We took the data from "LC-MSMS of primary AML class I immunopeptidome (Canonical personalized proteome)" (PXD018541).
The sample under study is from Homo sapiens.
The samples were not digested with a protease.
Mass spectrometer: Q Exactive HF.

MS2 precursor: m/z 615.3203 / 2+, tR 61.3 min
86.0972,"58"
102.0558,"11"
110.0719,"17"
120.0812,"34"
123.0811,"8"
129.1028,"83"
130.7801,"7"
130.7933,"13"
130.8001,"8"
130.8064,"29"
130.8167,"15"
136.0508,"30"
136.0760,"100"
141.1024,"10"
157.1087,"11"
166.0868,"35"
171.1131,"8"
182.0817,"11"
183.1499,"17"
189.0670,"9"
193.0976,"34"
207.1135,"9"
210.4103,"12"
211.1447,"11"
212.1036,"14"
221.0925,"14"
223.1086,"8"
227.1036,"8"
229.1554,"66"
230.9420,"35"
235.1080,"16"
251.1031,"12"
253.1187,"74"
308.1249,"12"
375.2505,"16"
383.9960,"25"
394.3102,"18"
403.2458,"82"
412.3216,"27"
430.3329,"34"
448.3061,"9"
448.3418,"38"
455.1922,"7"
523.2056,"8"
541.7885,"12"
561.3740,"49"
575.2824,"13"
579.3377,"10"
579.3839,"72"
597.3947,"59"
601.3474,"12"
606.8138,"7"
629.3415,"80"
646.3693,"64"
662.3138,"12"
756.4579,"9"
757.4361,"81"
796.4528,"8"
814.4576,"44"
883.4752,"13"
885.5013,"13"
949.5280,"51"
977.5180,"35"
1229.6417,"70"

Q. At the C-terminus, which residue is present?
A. Phenylalanine, written F.

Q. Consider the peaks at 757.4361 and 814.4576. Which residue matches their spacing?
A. The observed gap, 57.0215, agrees with the residue mass of glycine (G), 57.0215.

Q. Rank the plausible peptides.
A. RVFPEKGYSF, probability 99%

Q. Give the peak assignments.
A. 102.0558: E immonium; 120.0812: F immonium; 136.0760: Y immonium; 166.0868: y1; 235.1080: y2-H2O; 253.1187: y2; 308.1249: int. GYS; 375.2505: a3; 403.2458: b3; 455.1922: y4-H2O; 575.2824: int. PEKGY; 601.3474: a5; 629.3415: b5; 662.3138: int. PEKGYS; 757.4361: b6; 796.4528: b7-H2O; 814.4576: b7; 949.5280: a8; 977.5180: b8

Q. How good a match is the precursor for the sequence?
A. Compared with the calculated m/z (615.3193), the error amounts to +1.6 ppm.